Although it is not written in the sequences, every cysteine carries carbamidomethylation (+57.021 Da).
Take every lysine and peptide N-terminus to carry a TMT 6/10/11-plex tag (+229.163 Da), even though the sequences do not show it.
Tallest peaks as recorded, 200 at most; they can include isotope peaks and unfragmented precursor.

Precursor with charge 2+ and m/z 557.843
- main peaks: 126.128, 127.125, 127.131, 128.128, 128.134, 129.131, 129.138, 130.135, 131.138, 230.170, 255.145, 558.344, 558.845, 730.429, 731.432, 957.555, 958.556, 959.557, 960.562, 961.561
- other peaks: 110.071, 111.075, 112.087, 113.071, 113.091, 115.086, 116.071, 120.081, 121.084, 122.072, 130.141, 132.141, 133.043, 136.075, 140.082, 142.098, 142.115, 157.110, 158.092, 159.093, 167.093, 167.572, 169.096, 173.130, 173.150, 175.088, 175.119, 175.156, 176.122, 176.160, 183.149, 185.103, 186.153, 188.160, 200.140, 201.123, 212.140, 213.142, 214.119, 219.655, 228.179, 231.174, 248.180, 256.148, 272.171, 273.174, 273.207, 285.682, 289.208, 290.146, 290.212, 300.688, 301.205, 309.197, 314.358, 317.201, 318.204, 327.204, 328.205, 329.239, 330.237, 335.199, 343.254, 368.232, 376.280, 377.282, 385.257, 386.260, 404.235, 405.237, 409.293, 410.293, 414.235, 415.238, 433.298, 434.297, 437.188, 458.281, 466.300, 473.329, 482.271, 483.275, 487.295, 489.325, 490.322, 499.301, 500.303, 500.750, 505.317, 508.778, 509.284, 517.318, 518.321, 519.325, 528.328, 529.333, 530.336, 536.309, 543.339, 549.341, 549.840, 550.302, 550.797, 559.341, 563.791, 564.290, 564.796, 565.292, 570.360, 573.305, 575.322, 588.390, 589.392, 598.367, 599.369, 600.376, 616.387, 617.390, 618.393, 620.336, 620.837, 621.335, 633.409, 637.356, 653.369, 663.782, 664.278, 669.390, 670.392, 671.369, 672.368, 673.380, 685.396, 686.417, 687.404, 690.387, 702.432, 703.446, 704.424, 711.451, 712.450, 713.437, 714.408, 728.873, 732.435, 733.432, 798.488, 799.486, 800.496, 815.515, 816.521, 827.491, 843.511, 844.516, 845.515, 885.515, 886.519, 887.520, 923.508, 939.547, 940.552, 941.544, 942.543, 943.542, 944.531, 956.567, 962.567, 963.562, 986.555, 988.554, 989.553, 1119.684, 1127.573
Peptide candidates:
1. SSLVNIPR (prob. 0.99)
Modifications: only the fixed ones; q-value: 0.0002; Protein match: Secreted frizzled-related protein 3 (FRZB, Q92765); Location: 225-232; Organism: Homo sapiens; Measured neutral mass: 1113.671 Da; Stretches of unproven order: none
Peak identities: 175.119 -> y1, 272.171 -> y2, 385.257 -> y3, 499.301 -> y4, 598.367 -> y5, 711.451 -> y6, 798.488 -> y7, 317.201 -> b1, 404.235 -> b2, 517.318 -> b3, 616.387 -> b4, 730.429 -> b5, 843.511 -> b6, 157.110 -> y1-H2O, 158.092 -> y1-NH3, 255.145 -> y2-NH3, 368.232 -> y3-NH3, 482.271 -> y4-NH3, 289.208 -> a1, 489.325 -> a3, 588.390 -> a4, 702.432 -> a5, 815.515 -> a6, 327.204 -> internal LVN, 414.235 -> internal SLVN, 112.087 -> imm. R-NH3, 230.170 -> cleaved tag, 126.128 -> reporter ion, 127.125 -> reporter ion, 127.131 -> reporter ion, 128.128 -> reporter ion, 128.134 -> reporter ion, 129.131 -> reporter ion, 129.138 -> reporter ion, 130.135 -> reporter ion, 130.141 -> reporter ion, 131.138 -> reporter ion, 113.091 -> imm. R-NH3 isotope, 132.141 -> reporter ion isotope, 176.122 -> y1 isotope, 231.174 -> cleaved tag isotope, 256.148 -> y2-NH3 isotope, 273.174 -> y2 isotope, 290.212 -> a1 isotope, 318.204 -> b1 isotope, 386.260 -> y3 isotope, 405.237 -> b2 isotope

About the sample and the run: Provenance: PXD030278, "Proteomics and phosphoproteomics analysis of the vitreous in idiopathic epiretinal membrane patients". Biological source: Homo sapiens. Conditions of this sample: material: vitreous humor. Cleaved with trypsin. The measurements used Orbitrap Exploris 480 as the mass spectrometer and HCD for fragmentation.